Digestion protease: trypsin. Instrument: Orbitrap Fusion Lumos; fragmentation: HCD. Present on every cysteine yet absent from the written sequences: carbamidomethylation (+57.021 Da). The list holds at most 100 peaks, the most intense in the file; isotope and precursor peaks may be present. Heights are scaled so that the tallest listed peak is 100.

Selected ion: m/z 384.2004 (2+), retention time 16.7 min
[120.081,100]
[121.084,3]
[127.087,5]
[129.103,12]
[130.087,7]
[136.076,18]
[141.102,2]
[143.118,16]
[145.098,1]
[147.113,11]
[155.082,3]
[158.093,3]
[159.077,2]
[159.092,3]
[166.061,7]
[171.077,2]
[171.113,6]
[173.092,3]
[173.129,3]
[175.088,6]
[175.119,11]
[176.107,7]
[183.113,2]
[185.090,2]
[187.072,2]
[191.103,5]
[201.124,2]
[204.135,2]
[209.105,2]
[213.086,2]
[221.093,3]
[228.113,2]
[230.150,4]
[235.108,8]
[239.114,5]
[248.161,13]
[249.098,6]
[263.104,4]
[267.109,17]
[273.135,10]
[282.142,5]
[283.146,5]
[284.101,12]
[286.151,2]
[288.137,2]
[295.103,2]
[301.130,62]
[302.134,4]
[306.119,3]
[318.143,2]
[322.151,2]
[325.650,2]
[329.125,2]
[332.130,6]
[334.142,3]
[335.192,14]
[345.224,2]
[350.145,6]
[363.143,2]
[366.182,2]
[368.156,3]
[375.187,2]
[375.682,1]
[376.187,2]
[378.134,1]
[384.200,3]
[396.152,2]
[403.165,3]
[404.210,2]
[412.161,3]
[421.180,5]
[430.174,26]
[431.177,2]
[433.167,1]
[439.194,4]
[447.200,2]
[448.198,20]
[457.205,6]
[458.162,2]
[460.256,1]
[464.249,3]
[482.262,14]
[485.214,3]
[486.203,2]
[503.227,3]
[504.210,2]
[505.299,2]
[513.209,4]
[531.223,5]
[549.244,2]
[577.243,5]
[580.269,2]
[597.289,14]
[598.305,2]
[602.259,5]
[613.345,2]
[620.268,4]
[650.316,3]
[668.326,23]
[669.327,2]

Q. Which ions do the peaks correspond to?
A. imm. F (120.081), imm. F M+1 (121.084), y1-H2O (129.103), y1-NH3 (130.087), a2 (143.118), y1 (147.113), b2 (171.113), y2-H2O (230.150), y2 (248.161), internal-ADF (334.142), y3 (335.192), p^2+ (384.200), y4-H2O (464.249), y4 (482.262), y5 (597.289), y6-H2O (650.316), y6 (668.326), y6 M+1 (669.327)

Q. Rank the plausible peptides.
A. VADFSTK
Confidence in the match: 0.99
Not ruled out: nothing close

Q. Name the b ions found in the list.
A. b2.

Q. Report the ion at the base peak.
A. Ion imm. F is the peak at m/z 120.081: the immonium ion of phenylalanine.